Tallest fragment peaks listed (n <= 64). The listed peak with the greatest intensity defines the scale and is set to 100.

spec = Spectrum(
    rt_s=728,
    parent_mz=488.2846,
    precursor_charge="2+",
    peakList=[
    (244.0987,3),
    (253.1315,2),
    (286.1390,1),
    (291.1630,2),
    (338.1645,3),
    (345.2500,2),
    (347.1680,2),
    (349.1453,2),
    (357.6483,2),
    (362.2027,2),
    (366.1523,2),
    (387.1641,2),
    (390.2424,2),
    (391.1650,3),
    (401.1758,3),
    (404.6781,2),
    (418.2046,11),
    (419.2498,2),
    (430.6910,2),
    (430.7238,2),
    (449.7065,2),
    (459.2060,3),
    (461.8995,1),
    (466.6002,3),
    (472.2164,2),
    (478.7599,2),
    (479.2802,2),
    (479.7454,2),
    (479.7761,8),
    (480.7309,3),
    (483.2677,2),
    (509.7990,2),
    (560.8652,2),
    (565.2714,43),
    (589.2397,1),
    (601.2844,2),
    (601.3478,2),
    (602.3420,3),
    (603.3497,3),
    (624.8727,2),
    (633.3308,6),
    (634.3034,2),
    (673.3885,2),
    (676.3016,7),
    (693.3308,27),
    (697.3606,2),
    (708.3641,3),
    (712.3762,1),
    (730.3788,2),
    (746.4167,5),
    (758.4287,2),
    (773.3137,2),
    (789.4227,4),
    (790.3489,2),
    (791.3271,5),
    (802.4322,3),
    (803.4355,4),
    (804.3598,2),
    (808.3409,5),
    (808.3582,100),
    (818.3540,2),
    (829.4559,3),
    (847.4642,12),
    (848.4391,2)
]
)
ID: KTINAW[Oxidation]VK (prob. 35%)
Ions assigned: 479.2802 prec-18^2+ | 479.7761 prec-17^2+ | 633.3308 y5 | 712.3762 b6-18 | 730.3788 b6 | 746.4167 y6 | 829.4559 b7 | 847.4642 y7

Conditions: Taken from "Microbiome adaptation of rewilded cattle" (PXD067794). Species: Bos taurus. The sample: material: feces; setting: rewilded free-ranging herd, forest and coastal foraging; extract: microbial cell protein, in-gel tryptic digest. Digestion of the proteins employed trypsin. Acquired on timsTOF Pro.